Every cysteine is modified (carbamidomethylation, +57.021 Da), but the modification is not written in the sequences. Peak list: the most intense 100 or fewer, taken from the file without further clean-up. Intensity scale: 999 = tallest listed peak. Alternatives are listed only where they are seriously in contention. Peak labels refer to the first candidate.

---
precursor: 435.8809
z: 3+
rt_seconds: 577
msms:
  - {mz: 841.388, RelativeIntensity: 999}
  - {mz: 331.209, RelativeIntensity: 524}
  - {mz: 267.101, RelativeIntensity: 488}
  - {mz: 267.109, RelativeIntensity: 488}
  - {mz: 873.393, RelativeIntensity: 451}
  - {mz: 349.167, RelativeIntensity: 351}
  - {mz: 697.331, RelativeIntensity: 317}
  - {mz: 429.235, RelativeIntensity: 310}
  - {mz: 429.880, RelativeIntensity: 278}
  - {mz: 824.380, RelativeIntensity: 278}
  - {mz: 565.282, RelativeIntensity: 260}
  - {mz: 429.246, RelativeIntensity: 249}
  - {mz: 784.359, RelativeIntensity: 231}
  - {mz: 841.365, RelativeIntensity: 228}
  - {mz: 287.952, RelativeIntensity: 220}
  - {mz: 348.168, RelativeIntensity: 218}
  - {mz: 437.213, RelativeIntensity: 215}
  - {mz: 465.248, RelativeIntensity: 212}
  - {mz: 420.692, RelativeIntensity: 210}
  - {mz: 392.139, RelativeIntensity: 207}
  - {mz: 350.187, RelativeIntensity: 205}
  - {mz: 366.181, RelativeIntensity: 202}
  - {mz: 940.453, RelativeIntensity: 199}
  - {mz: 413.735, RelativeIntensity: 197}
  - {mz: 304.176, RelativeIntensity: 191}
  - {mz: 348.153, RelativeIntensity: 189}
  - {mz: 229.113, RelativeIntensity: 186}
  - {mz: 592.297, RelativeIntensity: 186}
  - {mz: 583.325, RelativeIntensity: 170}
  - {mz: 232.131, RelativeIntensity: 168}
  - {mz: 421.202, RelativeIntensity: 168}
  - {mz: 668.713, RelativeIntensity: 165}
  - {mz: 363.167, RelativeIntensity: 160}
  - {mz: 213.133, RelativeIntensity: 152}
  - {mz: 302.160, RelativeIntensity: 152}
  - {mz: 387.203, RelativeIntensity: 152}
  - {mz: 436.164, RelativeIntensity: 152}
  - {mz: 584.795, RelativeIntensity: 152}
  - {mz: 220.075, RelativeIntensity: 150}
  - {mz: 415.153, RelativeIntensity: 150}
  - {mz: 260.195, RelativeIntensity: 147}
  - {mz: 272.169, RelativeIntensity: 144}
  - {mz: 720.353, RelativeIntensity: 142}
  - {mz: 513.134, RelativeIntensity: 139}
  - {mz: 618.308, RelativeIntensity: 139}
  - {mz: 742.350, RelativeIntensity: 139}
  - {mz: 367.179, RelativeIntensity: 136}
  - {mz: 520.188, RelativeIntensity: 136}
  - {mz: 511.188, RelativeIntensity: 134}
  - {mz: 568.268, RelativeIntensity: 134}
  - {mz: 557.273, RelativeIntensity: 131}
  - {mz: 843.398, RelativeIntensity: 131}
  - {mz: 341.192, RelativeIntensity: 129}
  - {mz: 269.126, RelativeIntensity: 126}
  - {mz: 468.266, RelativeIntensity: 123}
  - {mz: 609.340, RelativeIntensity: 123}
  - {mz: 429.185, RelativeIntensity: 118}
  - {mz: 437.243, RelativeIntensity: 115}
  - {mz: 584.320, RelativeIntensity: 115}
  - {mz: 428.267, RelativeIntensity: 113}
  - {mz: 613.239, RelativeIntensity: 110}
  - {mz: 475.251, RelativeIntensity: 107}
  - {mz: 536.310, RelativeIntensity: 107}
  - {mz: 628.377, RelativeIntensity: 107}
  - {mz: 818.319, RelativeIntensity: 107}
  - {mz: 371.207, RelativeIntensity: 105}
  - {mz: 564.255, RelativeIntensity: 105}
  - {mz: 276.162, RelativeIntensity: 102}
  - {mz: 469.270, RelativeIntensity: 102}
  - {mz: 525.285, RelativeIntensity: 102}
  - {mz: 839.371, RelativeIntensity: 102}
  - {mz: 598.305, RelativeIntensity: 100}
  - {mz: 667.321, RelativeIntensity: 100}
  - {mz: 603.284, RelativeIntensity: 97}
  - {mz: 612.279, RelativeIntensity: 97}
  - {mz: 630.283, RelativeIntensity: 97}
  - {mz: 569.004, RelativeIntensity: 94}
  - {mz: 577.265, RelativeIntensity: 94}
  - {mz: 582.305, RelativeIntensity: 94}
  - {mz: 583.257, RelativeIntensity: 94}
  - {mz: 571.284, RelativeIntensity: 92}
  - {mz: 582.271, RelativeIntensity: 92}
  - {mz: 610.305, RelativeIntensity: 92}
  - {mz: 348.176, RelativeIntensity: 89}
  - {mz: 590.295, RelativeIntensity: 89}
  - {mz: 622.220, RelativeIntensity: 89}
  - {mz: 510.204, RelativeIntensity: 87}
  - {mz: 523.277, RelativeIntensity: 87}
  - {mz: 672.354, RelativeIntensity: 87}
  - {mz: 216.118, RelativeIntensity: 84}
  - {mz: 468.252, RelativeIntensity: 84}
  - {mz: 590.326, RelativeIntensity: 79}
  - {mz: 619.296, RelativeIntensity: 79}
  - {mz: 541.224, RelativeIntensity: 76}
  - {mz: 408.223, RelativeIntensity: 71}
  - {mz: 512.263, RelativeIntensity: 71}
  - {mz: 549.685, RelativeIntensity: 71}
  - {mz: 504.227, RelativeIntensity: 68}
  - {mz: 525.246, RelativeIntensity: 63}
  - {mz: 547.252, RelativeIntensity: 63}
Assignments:
267.11 b2
331.21 y3
348.17 b3-H2O
349.17 y7++
366.18 b3
421.20 y9++
429.88 parent-H2O+++
465.25 b4
468.27 y4
525.29 y5
565.28 y6-NH3
582.31 y6
584.80 y12++
697.33 y7
784.36 y8
824.38 y9-NH3
841.39 y9
940.45 y10
Peptide matches:
- HEVVGSDGGHVGR	high
Molecular formula: C53H84N20O19 | Monoisotopic mass: 1304.6222 Da | Precursor mass error: -1.0 ppm | Protein match: DUF2171 domain-containing protein (CCNA_01601, A0A0H3C7U6) | Protein positions: 11-23 | Protein's organism: Caulobacter vibrioides | Order taken from the database: V11-R13

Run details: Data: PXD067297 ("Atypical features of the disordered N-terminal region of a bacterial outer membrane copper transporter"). The sample was sourced from Caulobacter vibrioides NA1000. Conditions of this sample: strain: NA1000; medium: PYE. The proteins had been digested by trypsin. Measured on timsTOF Pro.